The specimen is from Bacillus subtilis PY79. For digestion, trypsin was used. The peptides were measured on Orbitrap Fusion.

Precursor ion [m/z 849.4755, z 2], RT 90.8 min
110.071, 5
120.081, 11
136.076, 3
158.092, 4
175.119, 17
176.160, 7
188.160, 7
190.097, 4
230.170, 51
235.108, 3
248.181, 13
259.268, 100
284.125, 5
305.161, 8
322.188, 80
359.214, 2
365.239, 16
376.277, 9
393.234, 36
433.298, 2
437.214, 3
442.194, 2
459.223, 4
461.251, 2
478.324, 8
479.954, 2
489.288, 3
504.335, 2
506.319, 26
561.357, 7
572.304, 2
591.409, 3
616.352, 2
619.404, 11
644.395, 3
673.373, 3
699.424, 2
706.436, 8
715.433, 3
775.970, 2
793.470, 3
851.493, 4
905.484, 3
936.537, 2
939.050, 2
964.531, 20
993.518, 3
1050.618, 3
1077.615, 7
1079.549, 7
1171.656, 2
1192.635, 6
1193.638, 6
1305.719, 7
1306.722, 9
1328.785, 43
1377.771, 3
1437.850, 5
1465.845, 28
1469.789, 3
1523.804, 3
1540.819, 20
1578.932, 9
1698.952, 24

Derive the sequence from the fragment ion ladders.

Precursor record: m/z 849.4755 | charge 2+ | neutral mass 1696.936 Da.

y series, read from the C-terminus, beginning at water plus a proton (19.018):
y1 175.119: +156.101 = R
y2 322.188: +147.069 = F
y3 437.214: +115.026 = D
y(n) 905.484: +468.270 = a stretch that the mass alone does not identify
y(n) 1079.549: +174.065 = tentatively S + S
y(n) 1192.635: +113.086 = L/I
y(n) 1305.719: +113.084 = L/I
Interval from the last y ion to the full peptide (MH+): 392.22 = Y with the terminal +229.16

b ladder, starting at 1.007 for a proton, read from the N-terminus:
b1 393.234: +392.227 = Y with the terminal +229.16
b2 506.319: +113.085 = L/I
b3 619.404: +113.085 = L/I
b4 706.436: +87.032 = S
b5 793.470: +87.034 = S
b7 964.531: +171.061 = possibly G + N
b8 1077.615: +113.084 = L/I

From b 1077.615, y 437.214 and the neutral mass: 184.12 = possibly A + L/I

Sequence with mass gaps: (tmt)-YLLSS[171.061 Da]L[184.12 Da]DFR. Each L may be isoleucine.

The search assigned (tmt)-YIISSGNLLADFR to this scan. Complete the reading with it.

- GN: calculated 171.064, observed 171.061
- LA: calculated 184.121, observed 184.12
Whole peptide: calculated 1696.935 Da, measured 1696.936.

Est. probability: 99%
Annotated peaks: y1 at 175.119, y2 at 322.188, y3 at 437.214, y8 at 905.484, y10 at 1079.549, y11 at 1192.635, y12 at 1305.719, b1 at 393.234, b2 at 506.319, b3 at 619.404, b4 at 706.436, b5 at 793.470, b7 at 964.531, b8 at 1077.615, y1-17 at 158.092, y2-17 at 305.161, a1 at 365.239, a2 at 478.324, a3 at 591.409, a7 at 936.537, immonium F at 120.081, immonium Y at 136.076, tag ion at 230.170, y11 13C at 1193.638, y12 13C at 1306.722